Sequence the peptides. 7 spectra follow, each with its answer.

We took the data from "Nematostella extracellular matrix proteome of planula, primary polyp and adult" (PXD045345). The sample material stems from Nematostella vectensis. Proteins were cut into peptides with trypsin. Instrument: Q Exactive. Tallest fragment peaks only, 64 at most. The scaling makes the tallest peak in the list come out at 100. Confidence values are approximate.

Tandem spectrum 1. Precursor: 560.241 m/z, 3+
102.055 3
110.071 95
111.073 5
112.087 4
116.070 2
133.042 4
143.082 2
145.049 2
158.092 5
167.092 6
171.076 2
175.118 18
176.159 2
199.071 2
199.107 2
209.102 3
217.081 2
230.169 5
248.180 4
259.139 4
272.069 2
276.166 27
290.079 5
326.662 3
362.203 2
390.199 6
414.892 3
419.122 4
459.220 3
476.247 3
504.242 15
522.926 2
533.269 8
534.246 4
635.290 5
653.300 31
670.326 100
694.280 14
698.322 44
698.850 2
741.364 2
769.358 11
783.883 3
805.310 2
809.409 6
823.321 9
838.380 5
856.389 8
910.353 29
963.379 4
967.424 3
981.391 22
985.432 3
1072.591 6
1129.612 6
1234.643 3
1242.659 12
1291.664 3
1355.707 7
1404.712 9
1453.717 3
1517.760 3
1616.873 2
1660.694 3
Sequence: (+229.16)-C(+57.02)NGHASEC(+57.02)EETR
Match confidence: high, 99%
Elemental formula: C61[13C]4H104N21[15N]O26S2
Protein's organism: Nematostella vectensis
Neutral mass: 1677.701 Da
Fragment matches:
102.055 3 E immonium
110.071 95 H immonium
111.073 5 H immonium isotope
112.087 4 R-NH3 immonium
116.070 2 ?
133.042 4 C(cam) immonium
143.082 2 ?
145.049 2 ?
158.092 5 y1-NH3
167.092 6 ?
171.076 2 ?
175.118 18 y1
176.159 2 ?
199.071 2 internal-SE-H2O
199.107 2 ?
209.102 3 internal-HA
217.081 2 internal-SE
230.169 5 intact tag
248.180 4 ?
259.139 4 y2-NH3
272.069 2 internal-EC(+57.02)-H2O
276.166 27 y2
290.079 5 internal-EC(+57.02)
326.662 3 ?
362.203 2 a1
390.199 6 b1
414.892 3 ?
419.122 4 internal-EC(+57.02)E
459.220 3 ?
476.247 3 a2
504.242 15 b2
522.926 2 ?
533.269 8 a3
534.246 4 y4
635.290 5 ?
653.300 31 ?
670.326 100 a4
694.280 14 y5
698.322 44 b4
698.850 2 ?
741.364 2 a5
769.358 11 b5
783.883 3 ?
805.310 2 y6-H2O
809.409 6 ?
823.321 9 y6
838.380 5 b6-H2O
856.389 8 b6
910.353 29 y7
963.379 4 y8-H2O
967.424 3 b7-H2O
981.391 22 y8
985.432 3 b7
1072.591 6 ?
1129.612 6 ?
1234.643 3 ?
1242.659 12 ?
1291.664 3 ?
1355.707 7 ?
1404.712 9 ?
1453.717 3 ?
1517.760 3 ?
1616.873 2 ?
1660.694 3 ?

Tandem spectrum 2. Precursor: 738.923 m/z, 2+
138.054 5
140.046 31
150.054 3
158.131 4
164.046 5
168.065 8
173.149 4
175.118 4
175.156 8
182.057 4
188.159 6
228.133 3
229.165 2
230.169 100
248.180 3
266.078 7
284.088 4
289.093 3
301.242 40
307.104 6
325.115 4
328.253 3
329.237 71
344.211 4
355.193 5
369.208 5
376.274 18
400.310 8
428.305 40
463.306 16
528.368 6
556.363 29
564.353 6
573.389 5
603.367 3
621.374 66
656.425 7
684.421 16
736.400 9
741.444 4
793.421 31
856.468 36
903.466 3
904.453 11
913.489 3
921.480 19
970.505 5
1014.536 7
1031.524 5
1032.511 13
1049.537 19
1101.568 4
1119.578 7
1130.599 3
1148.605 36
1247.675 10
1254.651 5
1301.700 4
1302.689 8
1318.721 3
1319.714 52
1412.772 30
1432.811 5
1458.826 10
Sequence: (+229.16)-VVQQGDGTSK(+229.16)
Match confidence: high, 99%
Elemental formula: C57[13C]8H111N15[15N]2O21
Protein's organism: Nematostella vectensis
Neutral mass: 1475.831 Da
Fragment matches:
138.054 5 ?
140.046 31 ?
150.054 3 ?
158.131 4 ?
164.046 5 ?
168.065 8 ?
173.149 4 ?
175.118 4 ?
175.156 8 ?
182.057 4 ?
188.159 6 ?
228.133 3 internal-VQ
229.165 2 ?
230.169 100 intact tag
248.180 3 ?
266.078 7 ?
284.088 4 ?
289.093 3 ?
301.242 40 a1
307.104 6 ?
325.115 4 ?
328.253 3 ?
329.237 71 b1
344.211 4 ?
355.193 5 ?
369.208 5 ?
376.274 18 y1
400.310 8 a2
428.305 40 b2
463.306 16 y2
528.368 6 a3
556.363 29 b3
564.353 6 y3
573.389 5 ?
603.367 3 y4-H2O
621.374 66 y4
656.425 7 a4
684.421 16 b4
736.400 9 y5
741.444 4 b5
793.421 31 y6
856.468 36 b6
903.466 3 y7-H2O
904.453 11 y7-NH3
913.489 3 b7
921.480 19 y7
970.505 5 ?
1014.536 7 b8
1031.524 5 y8-H2O
1032.511 13 y8-NH3
1049.537 19 y8
1101.568 4 b9
1119.578 7 ?
1130.599 3 y9-H2O
1148.605 36 y9
1247.675 10 ?
1254.651 5 ?
1301.700 4 ?
1302.689 8 ?
1318.721 3 ?
1319.714 52 ?
1412.772 30 ?
1432.811 5 ?
1458.826 10 ?

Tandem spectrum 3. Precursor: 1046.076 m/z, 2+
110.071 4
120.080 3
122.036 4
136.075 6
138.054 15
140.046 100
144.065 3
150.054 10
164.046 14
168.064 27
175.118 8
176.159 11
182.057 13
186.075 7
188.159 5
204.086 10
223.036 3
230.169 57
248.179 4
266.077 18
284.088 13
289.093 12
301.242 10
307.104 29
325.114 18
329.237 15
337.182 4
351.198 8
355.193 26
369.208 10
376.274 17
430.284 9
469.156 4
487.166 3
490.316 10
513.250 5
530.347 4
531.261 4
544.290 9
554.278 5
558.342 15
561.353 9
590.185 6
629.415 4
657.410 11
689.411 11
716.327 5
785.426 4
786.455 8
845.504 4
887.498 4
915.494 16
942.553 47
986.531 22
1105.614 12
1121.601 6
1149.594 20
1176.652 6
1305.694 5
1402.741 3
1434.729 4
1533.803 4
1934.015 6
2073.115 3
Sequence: (+229.16)-VTQVEEAYPGVQANK(+229.16)
Match confidence: high, 99%
Elemental formula: C87[13C]8H153N21[15N]2O29
Protein's organism: Nematostella vectensis
Neutral mass: 2090.137 Da
Fragment matches:
110.071 4 ?
120.080 3 ?
122.036 4 ?
136.075 6 Y immonium
138.054 15 ?
140.046 100 ?
144.065 3 ?
150.054 10 ?
164.046 14 ?
168.064 27 ?
175.118 8 ?
176.159 11 ?
182.057 13 ?
186.075 7 ?
188.159 5 ?
204.086 10 ?
223.036 3 ?
230.169 57 intact tag
248.179 4 ?
266.077 18 ?
284.088 13 ?
289.093 12 ?
301.242 10 a1
307.104 29 ?
325.114 18 ?
329.237 15 b1
337.182 4 ?
351.198 8 ?
355.193 26 ?
369.208 10 ?
376.274 17 y1
430.284 9 b2
469.156 4 ?
487.166 3 ?
490.316 10 y2
513.250 5 ?
530.347 4 a3
531.261 4 ?
544.290 9 ?
554.278 5 ?
558.342 15 b3
561.353 9 y3
590.185 6 ?
629.415 4 a4
657.410 11 b4
689.411 11 y4
716.327 5 ?
785.426 4 ?
786.455 8 b5
845.504 4 y6
887.498 4 a6
915.494 16 b6
942.553 47 y7
986.531 22 b7
1105.614 12 y8
1121.601 6 a8
1149.594 20 b8
1176.652 6 y9
1305.694 5 y10
1402.741 3 b11
1434.729 4 y11
1533.803 4 y12
1934.015 6 ?
2073.115 3 ?

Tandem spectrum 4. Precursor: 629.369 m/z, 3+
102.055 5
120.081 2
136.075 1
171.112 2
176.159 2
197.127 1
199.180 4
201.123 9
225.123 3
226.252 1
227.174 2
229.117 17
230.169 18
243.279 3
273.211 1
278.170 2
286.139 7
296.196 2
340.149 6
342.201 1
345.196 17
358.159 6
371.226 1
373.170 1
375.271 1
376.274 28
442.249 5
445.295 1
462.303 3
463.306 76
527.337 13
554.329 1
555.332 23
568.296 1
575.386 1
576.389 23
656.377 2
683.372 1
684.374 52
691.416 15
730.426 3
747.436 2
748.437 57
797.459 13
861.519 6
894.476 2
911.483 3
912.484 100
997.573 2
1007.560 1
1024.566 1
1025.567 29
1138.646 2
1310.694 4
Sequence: (+229.16)-DPIELDLIGDISK(+229.16)
Match confidence: high, 99%
Elemental formula: C79[13C]8H146N16[15N]2O27
Protein's organism: Nematostella vectensis
Neutral mass: 1885.085 Da
Fragment matches:
102.055 5 E immonium
120.081 2 ?
136.075 1 ?
171.112 2 internal-IG
176.159 2 ?
197.127 1 ?
199.180 4 internal-LI-CO
201.123 9 internal-IS
225.123 3 ?
226.252 1 ?
227.174 2 internal-LI
229.117 17 internal-LD
230.169 18 intact tag
243.279 3 ?
273.211 1 ?
278.170 2 ?
286.139 7 internal-IGD
296.196 2 ?
340.149 6 internal-ELD-H2O
342.201 1 internal-LDL
345.196 17 b1
358.159 6 internal-ELD
371.226 1 ?
373.170 1 internal-GDIS
375.271 1 ?
376.274 28 y1
442.249 5 b2
445.295 1 y2-H2O
462.303 3 ?
463.306 76 y2
527.337 13 a3
554.329 1 ?
555.332 23 b3
568.296 1 internal-PIELD
575.386 1 ?
576.389 23 y3
656.377 2 a4
683.372 1 ?
684.374 52 b4
691.416 15 y4
730.426 3 y5-H2O
747.436 2 ?
748.437 57 y5
797.459 13 b5
861.519 6 y6
894.476 2 b6-H2O
911.483 3 ?
912.484 100 b6
997.573 2 a7
1007.560 1 b7-H2O
1024.566 1 ?
1025.567 29 b7
1138.646 2 b8
1310.694 4 b10

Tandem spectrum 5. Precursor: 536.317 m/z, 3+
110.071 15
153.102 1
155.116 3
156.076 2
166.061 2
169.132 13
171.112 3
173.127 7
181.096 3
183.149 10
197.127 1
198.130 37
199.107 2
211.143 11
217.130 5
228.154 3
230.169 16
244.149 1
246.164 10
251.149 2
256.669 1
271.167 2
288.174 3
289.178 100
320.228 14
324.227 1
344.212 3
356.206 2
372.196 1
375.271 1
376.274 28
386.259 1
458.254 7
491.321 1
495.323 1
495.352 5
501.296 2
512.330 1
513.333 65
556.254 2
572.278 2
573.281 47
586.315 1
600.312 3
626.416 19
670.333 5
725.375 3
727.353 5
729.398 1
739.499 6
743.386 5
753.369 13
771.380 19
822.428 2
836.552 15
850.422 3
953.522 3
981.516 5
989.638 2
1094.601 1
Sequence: (+229.16)-NNDPTPLIHK(+229.16)
Match confidence: high, 99%
Elemental formula: C66[13C]8H121N17[15N]2O20
Protein's organism: Nematostella vectensis
Neutral mass: 1605.929 Da
Fragment matches:
110.071 15 H immonium
153.102 1 ?
155.116 3 ?
156.076 2 ?
166.061 2 ?
169.132 13 ?
171.112 3 internal-PT-CO
173.127 7 ?
181.096 3 internal-PT-H2O
183.149 10 internal-PL-CO
197.127 1 ?
198.130 37 ?
199.107 2 internal-PT
211.143 11 internal-PL
217.130 5 ?
228.154 3 ?
230.169 16 intact tag
244.149 1 ?
246.164 10 ?
251.149 2 internal-IH
256.669 1 ?
271.167 2 ?
288.174 3 ?
289.178 100 ?
320.228 14 ?
324.227 1 internal-PLI
344.212 3 b1
356.206 2 ?
372.196 1 ?
375.271 1 ?
376.274 28 y1
386.259 1 ?
458.254 7 b2
491.321 1 ?
495.323 1 y2-H2O
495.352 5 ?
501.296 2 ?
512.330 1 ?
513.333 65 y2
556.254 2 b3-NH3
572.278 2 ?
573.281 47 b3
586.315 1 ?
600.312 3 ?
626.416 19 y3
670.333 5 b4
725.375 3 ?
727.353 5 ?
729.398 1 ?
739.499 6 y4
743.386 5 a5
753.369 13 b5-H2O
771.380 19 b5
822.428 2 ?
836.552 15 y5
850.422 3 b6-H2O
953.522 3 a7
981.516 5 b7
989.638 2 ?
1094.601 1 b8

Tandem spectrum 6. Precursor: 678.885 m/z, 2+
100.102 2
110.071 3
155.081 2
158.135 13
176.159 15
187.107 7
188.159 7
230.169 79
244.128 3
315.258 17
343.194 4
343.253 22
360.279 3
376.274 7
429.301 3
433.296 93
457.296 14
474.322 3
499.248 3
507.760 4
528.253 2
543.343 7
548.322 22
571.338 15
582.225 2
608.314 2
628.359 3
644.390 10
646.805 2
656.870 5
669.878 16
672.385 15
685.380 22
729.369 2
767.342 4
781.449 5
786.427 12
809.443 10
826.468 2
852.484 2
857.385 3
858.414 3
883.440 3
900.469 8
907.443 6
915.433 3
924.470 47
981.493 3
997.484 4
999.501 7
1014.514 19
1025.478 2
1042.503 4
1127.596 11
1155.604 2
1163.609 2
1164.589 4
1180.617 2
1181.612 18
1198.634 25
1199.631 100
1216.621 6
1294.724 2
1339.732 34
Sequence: (+229.16)-LNNTHDGK(+229.16)
Match confidence: high, 99%
Elemental formula: C52[13C]8H99N15[15N]2O18
Protein's organism: Nematostella vectensis
Neutral mass: 1355.755 Da
Fragment matches:
100.102 2 ?
110.071 3 H immonium
155.081 2 ?
158.135 13 ?
176.159 15 ?
187.107 7 ?
188.159 7 ?
230.169 79 intact tag
244.128 3 ?
315.258 17 a1
343.194 4 y4++
343.253 22 b1
360.279 3 ?
376.274 7 y1
429.301 3 a2
433.296 93 y2
457.296 14 b2
474.322 3 ?
499.248 3 y7-NH3++
507.760 4 y7++
528.253 2 ?
543.343 7 a3
548.322 22 y3
571.338 15 b3
582.225 2 ?
608.314 2 ?
628.359 3 ?
644.390 10 a4
646.805 2 ?
656.870 5 ?
669.878 16 p-H2O++
672.385 15 b4
685.380 22 y4
729.369 2 ?
767.342 4 ?
781.449 5 a5
786.427 12 y5
809.443 10 b5
826.468 2 ?
852.484 2 ?
857.385 3 ?
858.414 3 ?
883.440 3 y6-NH3
900.469 8 y6
907.443 6 b6-NH3
915.433 3 ?
924.470 47 b6
981.493 3 b7
997.484 4 y7-NH3
999.501 7 ?
1014.514 19 y7
1025.478 2 ?
1042.503 4 ?
1127.596 11 ?
1155.604 2 ?
1163.609 2 ?
1164.589 4 ?
1180.617 2 ?
1181.612 18 ?
1198.634 25 ?
1199.631 100 ?
1216.621 6 ?
1294.724 2 ?
1339.732 34 ?

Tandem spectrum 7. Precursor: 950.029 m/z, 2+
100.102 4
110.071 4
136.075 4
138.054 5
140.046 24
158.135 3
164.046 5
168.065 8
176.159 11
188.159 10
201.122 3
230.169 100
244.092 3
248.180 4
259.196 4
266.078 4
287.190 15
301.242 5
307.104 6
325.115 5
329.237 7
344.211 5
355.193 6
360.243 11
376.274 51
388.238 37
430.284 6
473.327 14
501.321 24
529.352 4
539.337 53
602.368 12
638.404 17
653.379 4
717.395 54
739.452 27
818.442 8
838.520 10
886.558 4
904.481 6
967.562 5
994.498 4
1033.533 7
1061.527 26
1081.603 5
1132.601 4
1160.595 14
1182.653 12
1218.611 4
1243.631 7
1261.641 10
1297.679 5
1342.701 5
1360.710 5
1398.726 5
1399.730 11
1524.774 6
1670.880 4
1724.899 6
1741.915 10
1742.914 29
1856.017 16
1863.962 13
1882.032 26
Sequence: (+229.16)-GTITDTNEVTVYK(+229.16)
Match confidence: high, 99%
Elemental formula: C78[13C]8H141N17[15N]2O28
Protein's organism: Nematostella vectensis
Neutral mass: 1898.043 Da
Fragment matches:
100.102 4 ?
110.071 4 ?
136.075 4 Y immonium
138.054 5 ?
140.046 24 ?
158.135 3 ?
164.046 5 ?
168.065 8 ?
176.159 11 ?
188.159 10 ?
201.122 3 internal-VT
230.169 100 intact tag
244.092 3 internal-NE
248.180 4 ?
259.196 4 a1
266.078 4 ?
287.190 15 b1
301.242 5 ?
307.104 6 ?
325.115 5 ?
329.237 7 ?
344.211 5 ?
355.193 6 ?
360.243 11 a2
376.274 51 y1
388.238 37 b2
430.284 6 ?
473.327 14 a3
501.321 24 b3
529.352 4 ?
539.337 53 y2
602.368 12 b4
638.404 17 y3
653.379 4 ?
717.395 54 b5
739.452 27 y4
818.442 8 b6
838.520 10 y5
886.558 4 ?
904.481 6 ?
967.562 5 y6
994.498 4 ?
1033.533 7 a8
1061.527 26 b8
1081.603 5 y7
1132.601 4 a9
1160.595 14 b9
1182.653 12 y8
1218.611 4 ?
1243.631 7 b10-H2O
1261.641 10 b10
1297.679 5 y9
1342.701 5 b11-H2O
1360.710 5 b11
1398.726 5 y10
1399.730 11 ?
1524.774 6 ?
1670.880 4 ?
1724.899 6 ?
1741.915 10 ?
1742.914 29 ?
1856.017 16 ?
1863.962 13 ?
1882.032 26 ?